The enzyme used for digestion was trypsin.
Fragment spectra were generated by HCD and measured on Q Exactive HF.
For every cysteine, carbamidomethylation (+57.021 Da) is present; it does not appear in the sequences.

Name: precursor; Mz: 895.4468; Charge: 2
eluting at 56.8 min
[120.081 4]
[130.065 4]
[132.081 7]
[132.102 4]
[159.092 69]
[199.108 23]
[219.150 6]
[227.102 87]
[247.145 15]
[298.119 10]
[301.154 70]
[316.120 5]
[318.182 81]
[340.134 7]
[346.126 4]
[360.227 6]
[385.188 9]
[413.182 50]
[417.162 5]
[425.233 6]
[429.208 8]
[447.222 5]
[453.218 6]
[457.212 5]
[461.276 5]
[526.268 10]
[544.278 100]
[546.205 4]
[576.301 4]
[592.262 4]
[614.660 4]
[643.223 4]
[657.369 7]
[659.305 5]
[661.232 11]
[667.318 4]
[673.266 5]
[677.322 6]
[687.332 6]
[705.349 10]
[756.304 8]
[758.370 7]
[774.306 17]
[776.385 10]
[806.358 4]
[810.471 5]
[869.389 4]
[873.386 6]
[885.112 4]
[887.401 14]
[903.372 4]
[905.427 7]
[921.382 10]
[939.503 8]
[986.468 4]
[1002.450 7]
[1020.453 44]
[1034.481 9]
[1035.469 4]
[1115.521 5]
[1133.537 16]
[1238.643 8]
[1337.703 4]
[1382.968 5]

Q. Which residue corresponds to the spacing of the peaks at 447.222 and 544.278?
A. The residue mass of proline (P) is 97.053, which matches the gap of 97.056.

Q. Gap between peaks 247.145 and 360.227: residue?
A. Gap: 113.082 | Match: leucine or isoleucine (L/I) | Residue mass: 113.084

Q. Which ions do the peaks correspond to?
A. 132.102 y1, 318.182 y2, 447.222 y3, 544.278 y4, 247.145 b2, 360.227 b3, 461.276 b4, 576.301 b5, 705.349 b6, 776.385 b7, 905.427 b8, 1020.453 b9, 1133.537 b10, 526.268 y4-H2O, 687.332 b6-H2O, 758.370 b7-H2O, 1002.450 b9-H2O, 1115.521 b10-H2O, 219.150 a2, 199.108 int PE-CO, 227.102 int PE, 346.126 int TDE, 413.182 int PEW, 417.162 int TDEA, 120.081 imm. F, 159.092 imm. W

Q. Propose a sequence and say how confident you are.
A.
1) VFITDEAEDLIPEWL (prob. 0.99)

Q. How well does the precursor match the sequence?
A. m/z calculated: 895.4484. Resulting error: -1.8 ppm.

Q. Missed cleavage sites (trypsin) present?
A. No.

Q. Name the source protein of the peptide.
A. ATP-dependent molecular chaperone HSC82 (HSC82, P15108), residues 344 to 358; the same sequence is also encoded elsewhere (other genes: 1).